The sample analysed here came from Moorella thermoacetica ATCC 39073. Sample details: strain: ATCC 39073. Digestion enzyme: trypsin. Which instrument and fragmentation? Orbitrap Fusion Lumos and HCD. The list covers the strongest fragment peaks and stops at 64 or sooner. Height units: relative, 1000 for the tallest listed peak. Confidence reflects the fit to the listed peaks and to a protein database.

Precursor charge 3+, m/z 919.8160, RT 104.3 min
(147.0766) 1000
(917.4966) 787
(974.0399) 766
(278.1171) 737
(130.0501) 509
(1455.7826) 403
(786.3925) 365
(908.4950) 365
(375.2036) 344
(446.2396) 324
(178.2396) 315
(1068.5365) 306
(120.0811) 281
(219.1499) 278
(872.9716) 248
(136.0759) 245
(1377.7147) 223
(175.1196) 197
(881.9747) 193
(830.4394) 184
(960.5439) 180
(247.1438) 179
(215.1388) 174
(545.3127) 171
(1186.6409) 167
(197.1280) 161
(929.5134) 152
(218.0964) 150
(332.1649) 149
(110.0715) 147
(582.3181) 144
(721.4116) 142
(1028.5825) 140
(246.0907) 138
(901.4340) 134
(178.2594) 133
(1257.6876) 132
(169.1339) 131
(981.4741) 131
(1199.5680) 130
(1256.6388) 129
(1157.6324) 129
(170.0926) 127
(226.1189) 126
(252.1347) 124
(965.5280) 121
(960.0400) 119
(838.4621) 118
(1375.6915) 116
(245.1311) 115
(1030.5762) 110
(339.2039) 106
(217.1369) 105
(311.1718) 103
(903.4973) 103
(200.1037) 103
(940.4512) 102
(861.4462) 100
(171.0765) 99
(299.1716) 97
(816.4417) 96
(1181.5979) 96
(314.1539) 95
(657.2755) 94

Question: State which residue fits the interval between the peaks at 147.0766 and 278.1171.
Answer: Measured gap 131.0405 versus residue mass 131.0405: a match to methionine (M).

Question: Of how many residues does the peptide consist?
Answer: Residues: 25.

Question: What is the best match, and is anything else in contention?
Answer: FVQAVEEHKPQLVGISALLTSTMMQ - 99%

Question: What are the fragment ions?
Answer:
147.0766,y1 +Q
278.1171,y2 +M
247.1438,b2 +FV
375.2036,b3 +Q
446.2396,b4 +A
545.3127,b5 +V
940.4512,b8 +EEH
838.4621,b15++
881.9747,b16++ +S
917.4966,b17++ +A
974.0399,b18++ +L
1030.5762,b19++ +L
130.0501,y1-NH3
872.9716,b16-H2O++
908.4950,b17-H2O++
965.5280,b18-NH3++
219.1499,a2
197.1280,int LT-H2O
200.1037,int QA
215.1388,int LT
226.1189,int PQ
299.1716,int VQA
339.2039,int PQL
110.0715,imm H
120.0811,imm F